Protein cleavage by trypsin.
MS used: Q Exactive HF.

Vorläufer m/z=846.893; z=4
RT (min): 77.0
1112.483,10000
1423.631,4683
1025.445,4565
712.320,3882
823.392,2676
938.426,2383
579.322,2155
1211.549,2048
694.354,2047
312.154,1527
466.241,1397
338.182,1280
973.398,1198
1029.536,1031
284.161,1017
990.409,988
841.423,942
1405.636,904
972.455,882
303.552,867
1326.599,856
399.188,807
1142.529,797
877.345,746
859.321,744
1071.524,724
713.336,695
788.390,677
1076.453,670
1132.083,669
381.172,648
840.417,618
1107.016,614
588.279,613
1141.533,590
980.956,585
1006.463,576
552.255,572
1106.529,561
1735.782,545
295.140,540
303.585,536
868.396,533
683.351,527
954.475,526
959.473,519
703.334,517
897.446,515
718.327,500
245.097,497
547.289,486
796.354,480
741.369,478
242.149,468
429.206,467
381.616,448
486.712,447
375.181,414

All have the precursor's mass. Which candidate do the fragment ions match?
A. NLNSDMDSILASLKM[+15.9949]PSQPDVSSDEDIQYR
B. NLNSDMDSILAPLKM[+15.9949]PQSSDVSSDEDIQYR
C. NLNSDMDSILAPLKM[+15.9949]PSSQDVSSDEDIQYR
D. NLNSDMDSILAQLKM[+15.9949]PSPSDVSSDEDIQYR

A = NLNSDMDSILASLKM[+15.9949]PSQPDVSSDEDIQYR. Looking at matched b and y ions, we get 18 for A, 14 for B, 14 for C and 14 for D.

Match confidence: very strong, 99%
Ions assigned: int IQ (242.149) | int M[+15.9949]P (245.097) | int PDV (312.154) | y2 (338.182) | int PDVS (399.188) | b4 (429.206) | y3 (466.241) | y4 (579.322) | y5 (694.354) | y12^2+ (712.320) | y6 (823.392) | b8-H2O (859.321) | y15^2+ (868.396) | b8 (877.345) | y7 (938.426) | b18-H2O^2+ (972.455) | b9-NH3 (973.398) | b9 (990.409) | y8 (1025.445) | y9 (1112.483) | y20^2+ (1141.533) | y10 (1211.549) | y11 (1326.599) | y12-H2O (1405.636) | y12 (1423.631) | y15 (1735.782)